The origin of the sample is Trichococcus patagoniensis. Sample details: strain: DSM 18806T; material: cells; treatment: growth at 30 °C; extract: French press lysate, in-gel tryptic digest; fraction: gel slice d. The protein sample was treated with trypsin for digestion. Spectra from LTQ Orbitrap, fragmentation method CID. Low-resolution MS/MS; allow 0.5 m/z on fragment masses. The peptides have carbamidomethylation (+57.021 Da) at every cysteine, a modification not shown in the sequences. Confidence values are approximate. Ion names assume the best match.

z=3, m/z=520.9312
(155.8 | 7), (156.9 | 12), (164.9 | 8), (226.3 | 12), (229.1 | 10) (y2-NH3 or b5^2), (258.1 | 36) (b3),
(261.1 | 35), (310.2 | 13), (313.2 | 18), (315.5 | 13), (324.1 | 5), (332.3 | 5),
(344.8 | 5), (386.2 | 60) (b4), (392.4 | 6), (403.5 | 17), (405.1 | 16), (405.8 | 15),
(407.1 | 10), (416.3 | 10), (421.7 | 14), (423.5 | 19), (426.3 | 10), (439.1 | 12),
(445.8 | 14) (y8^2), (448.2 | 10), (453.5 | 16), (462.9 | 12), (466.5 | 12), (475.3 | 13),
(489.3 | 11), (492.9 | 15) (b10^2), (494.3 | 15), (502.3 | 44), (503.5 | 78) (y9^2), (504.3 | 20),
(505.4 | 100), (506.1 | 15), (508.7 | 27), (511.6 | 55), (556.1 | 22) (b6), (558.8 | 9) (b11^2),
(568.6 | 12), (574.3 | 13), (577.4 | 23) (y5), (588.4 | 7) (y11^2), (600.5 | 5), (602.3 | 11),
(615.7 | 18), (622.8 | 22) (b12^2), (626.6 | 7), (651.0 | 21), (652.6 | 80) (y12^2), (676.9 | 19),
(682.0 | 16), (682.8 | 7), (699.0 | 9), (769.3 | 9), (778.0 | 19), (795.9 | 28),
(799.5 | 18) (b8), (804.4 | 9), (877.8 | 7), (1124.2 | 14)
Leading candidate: SGIQAVDKGQMEAAR
Confidence: confident
Backbone bonds with an ion: 8 of 14; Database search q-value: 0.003; Protein: Amino acid ABC transporter membrane protein (PAAT family) (C8U37_11457, A0A2T5IHL1); Species: Trichococcus patagoniensis; Order not fixed by the main ion series: S1-I3, A5-V6, G9-Q10, A13-R15